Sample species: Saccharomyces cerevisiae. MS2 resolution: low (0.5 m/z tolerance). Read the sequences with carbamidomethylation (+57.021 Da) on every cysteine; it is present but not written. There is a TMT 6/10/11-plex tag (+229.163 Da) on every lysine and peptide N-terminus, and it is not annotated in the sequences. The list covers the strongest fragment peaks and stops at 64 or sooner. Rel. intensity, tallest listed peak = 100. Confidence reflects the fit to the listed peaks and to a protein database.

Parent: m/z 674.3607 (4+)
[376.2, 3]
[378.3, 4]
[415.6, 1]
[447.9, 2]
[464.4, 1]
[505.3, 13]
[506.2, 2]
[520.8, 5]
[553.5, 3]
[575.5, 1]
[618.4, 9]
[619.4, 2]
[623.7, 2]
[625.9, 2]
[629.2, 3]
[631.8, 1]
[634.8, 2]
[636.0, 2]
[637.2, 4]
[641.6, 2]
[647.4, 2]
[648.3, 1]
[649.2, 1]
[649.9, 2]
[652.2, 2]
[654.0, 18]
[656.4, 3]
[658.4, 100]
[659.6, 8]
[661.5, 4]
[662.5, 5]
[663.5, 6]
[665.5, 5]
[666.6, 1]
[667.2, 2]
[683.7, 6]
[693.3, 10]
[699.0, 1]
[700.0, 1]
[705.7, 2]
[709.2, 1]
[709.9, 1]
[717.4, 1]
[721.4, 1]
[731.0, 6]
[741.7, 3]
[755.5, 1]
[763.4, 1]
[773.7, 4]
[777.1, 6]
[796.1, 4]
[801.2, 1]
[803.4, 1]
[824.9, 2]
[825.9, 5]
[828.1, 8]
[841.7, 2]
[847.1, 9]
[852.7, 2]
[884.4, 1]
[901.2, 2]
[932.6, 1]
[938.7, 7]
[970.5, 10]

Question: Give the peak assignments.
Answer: y1 +K (376.2); y2 +E (505.3); y3 +I (618.4); y4 2+ +H (378.3); y7 2+ +LGD (520.8); b3 2+ +M[Oxidation]CK (447.9); b10 2+ (828.1); b13 2+ +LGD (970.5); b14 3+ +H (693.3); y2 M+1 (506.2); y3 M+1 (619.4)

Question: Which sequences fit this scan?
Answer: M[Oxidation]CKPGTTFQELGDHIEK
Match confidence: 99%

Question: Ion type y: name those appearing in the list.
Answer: y1, y2, y3, y4 and y7.